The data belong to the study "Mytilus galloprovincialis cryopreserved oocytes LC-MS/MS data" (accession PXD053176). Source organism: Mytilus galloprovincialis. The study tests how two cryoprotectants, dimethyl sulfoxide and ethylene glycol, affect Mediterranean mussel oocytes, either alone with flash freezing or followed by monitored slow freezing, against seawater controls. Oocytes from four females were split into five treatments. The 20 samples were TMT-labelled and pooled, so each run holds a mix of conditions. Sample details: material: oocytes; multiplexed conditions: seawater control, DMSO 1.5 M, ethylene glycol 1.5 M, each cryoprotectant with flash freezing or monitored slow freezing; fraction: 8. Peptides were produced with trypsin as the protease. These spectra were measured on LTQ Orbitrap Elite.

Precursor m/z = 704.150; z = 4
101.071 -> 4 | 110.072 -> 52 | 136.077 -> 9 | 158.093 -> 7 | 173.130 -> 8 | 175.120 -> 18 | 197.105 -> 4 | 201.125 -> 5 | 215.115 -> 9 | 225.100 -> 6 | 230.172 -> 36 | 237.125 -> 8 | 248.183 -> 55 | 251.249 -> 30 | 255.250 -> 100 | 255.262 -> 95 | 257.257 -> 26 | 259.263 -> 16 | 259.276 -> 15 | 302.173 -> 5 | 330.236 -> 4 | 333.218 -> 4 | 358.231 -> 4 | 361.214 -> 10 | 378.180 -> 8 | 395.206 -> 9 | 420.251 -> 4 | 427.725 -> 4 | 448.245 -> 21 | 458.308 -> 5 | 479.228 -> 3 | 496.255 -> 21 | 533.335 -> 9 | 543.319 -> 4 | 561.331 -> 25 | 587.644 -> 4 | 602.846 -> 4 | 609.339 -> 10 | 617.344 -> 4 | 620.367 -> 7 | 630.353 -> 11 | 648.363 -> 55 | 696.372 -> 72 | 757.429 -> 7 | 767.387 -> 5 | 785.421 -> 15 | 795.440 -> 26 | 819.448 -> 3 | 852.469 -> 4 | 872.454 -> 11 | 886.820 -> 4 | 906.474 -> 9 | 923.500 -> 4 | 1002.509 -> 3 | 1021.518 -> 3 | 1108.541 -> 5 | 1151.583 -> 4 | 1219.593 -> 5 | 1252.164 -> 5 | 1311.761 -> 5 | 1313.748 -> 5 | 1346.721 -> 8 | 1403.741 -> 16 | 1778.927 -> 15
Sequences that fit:
* (+229.16)-QK(+229.16)VEC(+57.02)ENGVLNEFK(+229.16)LYR [90%]
Formula: C117[13C]12H208N29[15N]3O35S | Cleavages seen: 5 of 16 | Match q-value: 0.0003 | Source protein: Uncharacterized protein (MGAL_10B069471, A0A8B6C1E0) | Position in protein: 107-123 | Neutral mass: 2812.571 Da | Residues the ladder does not order: K2-N7, L10-Y16
Fragment assignments: y1 at 175.120, y8 at 1311.761, y16 3+ at 819.448, b1 at 358.231, b7 at 1346.721, b8 at 1403.741, y1-NH3 at 158.093, b5-H2O 2+ at 543.319, a1 at 330.236, Imm-Q at 101.071, Imm-Y at 136.077, whole tag at 230.172